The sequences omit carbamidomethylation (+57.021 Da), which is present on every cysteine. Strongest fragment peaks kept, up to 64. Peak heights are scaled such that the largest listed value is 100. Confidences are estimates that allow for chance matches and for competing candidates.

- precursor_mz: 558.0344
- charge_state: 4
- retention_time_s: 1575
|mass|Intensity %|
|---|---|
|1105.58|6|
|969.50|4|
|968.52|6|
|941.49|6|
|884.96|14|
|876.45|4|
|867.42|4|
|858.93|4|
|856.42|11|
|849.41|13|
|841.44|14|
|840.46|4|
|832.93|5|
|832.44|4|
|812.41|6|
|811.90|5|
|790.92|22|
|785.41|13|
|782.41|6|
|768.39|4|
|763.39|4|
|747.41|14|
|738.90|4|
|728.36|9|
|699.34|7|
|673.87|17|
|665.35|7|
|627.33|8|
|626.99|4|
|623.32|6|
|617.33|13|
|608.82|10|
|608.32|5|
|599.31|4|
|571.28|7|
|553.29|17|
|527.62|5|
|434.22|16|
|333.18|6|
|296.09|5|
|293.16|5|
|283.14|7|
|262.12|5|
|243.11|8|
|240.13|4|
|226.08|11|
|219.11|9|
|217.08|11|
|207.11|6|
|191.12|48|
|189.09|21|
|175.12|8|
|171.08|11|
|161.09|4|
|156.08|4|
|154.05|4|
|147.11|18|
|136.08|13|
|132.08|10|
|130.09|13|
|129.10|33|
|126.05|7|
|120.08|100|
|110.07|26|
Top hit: AFNQSTSFLQHQRIHTGEK
ID confidence: very strong
Modified residues: none
Chemical formula: C97H149N31O30
Explained intensity: 71%
Backbone bonds with an ion: 14 of 18
Order taken from the database: A1-F2, N3-Q4, R13-I14, G17-E18
Ions assigned: 147.11 -> y1, 333.18 -> y3, 434.22 -> y4, 571.28 -> y5, 840.46 -> y7, 968.52 -> y8, 1105.58 -> y9, 553.29 -> y9^2+, 617.33 -> y10^2+, 673.87 -> y11^2+, 747.41 -> y12^2+, 790.92 -> y13^2+, 527.62 -> y13^3+, 841.44 -> y14^2+, 884.96 -> y15^2+, 219.11 -> b2, 599.31 -> b15^3+, 129.10 -> y1-H2O, 130.09 -> y1-NH3, 608.32 -> y10-H2O^2+, 608.82 -> y10-NH3^2+, 665.35 -> y11-NH3^2+, 738.90 -> y12-NH3^2+, 782.41 -> y13-NH3^2+, 832.44 -> y14-H2O^2+, 832.93 -> y14-NH3^2+, 876.45 -> y15-NH3^2+, 191.12 -> a2, 161.09 -> internal ST-CO, 171.08 -> internal ST-H2O, 189.09 -> internal ST, 243.11 -> internal NQ, 262.12 -> internal FN, 110.07 -> imm. H, 120.08 -> imm. F

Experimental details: Sample details: run type: standard. How were the ions fragmented? By HCD. Sample: chemically synthesised peptides.